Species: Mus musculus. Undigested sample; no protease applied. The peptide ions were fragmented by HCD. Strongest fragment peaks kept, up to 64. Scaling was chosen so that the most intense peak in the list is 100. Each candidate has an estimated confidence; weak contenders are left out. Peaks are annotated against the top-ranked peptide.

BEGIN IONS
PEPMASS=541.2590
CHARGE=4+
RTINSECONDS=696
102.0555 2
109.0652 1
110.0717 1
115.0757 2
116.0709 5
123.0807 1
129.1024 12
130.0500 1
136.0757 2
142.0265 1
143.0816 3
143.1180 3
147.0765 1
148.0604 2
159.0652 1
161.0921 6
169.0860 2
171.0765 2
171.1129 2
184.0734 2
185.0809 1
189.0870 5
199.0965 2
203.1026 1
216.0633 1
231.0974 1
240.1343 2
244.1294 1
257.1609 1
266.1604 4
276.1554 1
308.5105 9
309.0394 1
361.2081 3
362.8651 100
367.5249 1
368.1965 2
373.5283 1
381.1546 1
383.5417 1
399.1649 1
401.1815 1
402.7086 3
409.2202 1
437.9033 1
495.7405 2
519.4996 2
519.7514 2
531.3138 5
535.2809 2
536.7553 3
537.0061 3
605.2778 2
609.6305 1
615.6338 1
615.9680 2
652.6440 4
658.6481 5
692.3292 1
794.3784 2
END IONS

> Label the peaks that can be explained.
a2: 161.0921
b2: 189.0870
y18^3: 658.6481
parent-18^4: 536.7553
parent-17^4: 537.0061
y7^2: 402.7086
y1: 148.0604
imm(E): 102.0555
b2-18: 171.0765
y17^3 iso1: 615.9680
y5: 605.2778
y19^4: 519.4996
y15^2: 794.3784
y9^2: 495.7405
y19^4 iso1: 519.7514
y2: 276.1554
y19^3: 692.3292
y17^3: 615.6338
y1-18: 130.0500
y3^2: 203.1026

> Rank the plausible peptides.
{"STEEKPKDAADGEAKAEEKE": "confident"}